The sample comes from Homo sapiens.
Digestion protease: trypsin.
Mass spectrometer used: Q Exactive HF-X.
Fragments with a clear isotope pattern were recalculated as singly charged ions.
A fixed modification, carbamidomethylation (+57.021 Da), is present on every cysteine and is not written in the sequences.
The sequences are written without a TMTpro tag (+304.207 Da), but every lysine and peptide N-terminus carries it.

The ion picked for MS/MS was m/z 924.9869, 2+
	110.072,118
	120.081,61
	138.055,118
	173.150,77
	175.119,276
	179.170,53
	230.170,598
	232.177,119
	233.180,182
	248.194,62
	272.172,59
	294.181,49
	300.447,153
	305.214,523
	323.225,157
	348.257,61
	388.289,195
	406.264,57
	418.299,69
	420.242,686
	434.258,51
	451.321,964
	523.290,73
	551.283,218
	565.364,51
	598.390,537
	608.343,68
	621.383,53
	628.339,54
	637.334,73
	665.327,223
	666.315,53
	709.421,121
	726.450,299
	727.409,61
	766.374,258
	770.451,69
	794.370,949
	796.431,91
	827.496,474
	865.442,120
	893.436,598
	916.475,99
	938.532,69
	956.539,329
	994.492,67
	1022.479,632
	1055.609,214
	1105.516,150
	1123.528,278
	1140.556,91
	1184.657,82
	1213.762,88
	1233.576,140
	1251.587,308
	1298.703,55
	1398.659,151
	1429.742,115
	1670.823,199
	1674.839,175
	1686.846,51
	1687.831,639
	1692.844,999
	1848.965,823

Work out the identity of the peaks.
{"immonium F": 120.081, "cleaved tag": 305.214, "b_1": 420.242, "y_1": 451.321, "a_2": 523.290, "b_2": 551.283, "y_2": 598.390, "a_3": 637.334, "b_3": 665.327, "y_3-NH3": 709.421, "y_3": 726.450, "a_4": 766.374, "b_4": 794.370, "y_4": 827.496, "a_5": 865.442, "b_5": 893.436, "parent-NH3^2+": 916.475, "y_5-H2O": 938.532, "y_5": 956.539, "a_6": 994.492, "b_6": 1022.479, "y_6": 1055.609, "b_7-H2O": 1105.516, "b_7": 1123.528, "y_7": 1184.657, "b_8-H2O": 1233.576, "b_8": 1251.587, "y_8": 1298.703, "b_9": 1398.659, "y_9": 1429.742, "parent": 1848.965}

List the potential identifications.
* DMNEVETQFK (0.99)

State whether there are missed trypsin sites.
No, none.

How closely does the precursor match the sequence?
Theoretical m/z 924.9865; mass error +0.4 ppm.